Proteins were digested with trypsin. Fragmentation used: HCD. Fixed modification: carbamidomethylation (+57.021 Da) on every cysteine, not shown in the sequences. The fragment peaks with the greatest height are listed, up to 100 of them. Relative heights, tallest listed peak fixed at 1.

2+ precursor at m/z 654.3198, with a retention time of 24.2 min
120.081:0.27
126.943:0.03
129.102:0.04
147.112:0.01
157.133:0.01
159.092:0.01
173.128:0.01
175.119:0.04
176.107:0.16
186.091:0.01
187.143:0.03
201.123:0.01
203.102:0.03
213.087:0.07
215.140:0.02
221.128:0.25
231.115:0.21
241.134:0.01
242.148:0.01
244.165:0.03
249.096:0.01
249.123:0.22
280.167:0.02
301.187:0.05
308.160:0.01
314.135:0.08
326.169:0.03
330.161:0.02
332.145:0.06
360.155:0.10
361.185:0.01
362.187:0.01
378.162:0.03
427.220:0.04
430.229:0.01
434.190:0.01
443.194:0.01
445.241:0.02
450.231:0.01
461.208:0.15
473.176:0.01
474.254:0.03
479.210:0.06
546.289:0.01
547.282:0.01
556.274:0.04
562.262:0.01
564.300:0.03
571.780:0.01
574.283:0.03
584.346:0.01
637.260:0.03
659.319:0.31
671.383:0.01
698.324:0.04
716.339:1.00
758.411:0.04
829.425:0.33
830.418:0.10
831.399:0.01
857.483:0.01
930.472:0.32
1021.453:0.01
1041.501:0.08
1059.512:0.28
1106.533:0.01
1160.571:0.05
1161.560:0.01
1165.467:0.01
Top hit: FTETLGPTCGPK
How sure: secure
Not ruled out: none
Elemental formula: C57H90N14O19S | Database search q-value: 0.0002 | Stretches of unproven order: T8-C9
Annotation:
F immonium 120.081
y(1)-18 129.102
y(1) 147.112
internal TL-28 187.143
internal TL 215.140
a(2) 221.128
b(2)-18 231.115
y(2) 244.165
b(2) 249.123
y(3) 301.187
internal TET-18 314.135
y(6)(2+) 330.161
internal TET 332.145
b(3)-18 360.155
b(3) 378.162
b(4)-18 461.208
b(4) 479.210
y(5) 562.262
y(11)-18(2+) 571.780
b(5)-18 574.283
y(6) 659.319
y(7)-18 698.324
y(7) 716.339
y(8) 829.425
y(9) 930.472
y(10)-18 1041.501
y(10) 1059.512
y(11) 1160.571